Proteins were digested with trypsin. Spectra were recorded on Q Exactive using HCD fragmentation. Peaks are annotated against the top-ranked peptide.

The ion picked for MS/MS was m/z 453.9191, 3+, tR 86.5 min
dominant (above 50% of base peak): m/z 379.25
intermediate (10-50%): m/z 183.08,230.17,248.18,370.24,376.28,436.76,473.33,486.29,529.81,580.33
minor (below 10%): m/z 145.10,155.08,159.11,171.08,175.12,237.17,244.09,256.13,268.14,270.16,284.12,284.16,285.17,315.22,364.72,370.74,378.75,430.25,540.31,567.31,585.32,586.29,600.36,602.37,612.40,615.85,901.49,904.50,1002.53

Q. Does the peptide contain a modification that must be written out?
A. Yes. Modification entry: acetylation on the N-terminus and a TMT 6/10/11-plex tag on K10.

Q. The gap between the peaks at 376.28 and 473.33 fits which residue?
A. They sit 97.05 apart, and that matches proline (P) (residue mass 97.05).

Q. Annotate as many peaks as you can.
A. 376.28 -> y1+ +K[+229.1629], 473.33 -> y2+ +P, 237.17 -> y2++, 315.22 -> y3++ +R, 379.25 -> y4++ +Q, 436.76 -> y5++ +D, 486.29 -> y6++ +V, 529.81 -> y7++ +S, 580.33 -> y8++ +T, 615.85 -> y9++ +A, 612.40 -> y3-NH3+, 370.74 -> y4-NH3++, 183.08 -> b2-H2O+, 284.12 -> b3-H2O+, 244.09 -> int. DQ, 285.17 -> int. QR, 230.17 -> cleaved tag

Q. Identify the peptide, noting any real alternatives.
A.
1) [+42.0106]-SATSVDQRPK[+229.1629], 0.99

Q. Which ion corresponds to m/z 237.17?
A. Identity of m/z 237.17: y2++ - the last 2 residues (PK), charge 2+.

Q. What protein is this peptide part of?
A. YTH domain-containing family protein 3 (YTHDF3, Q7Z739), residues 2 to 11.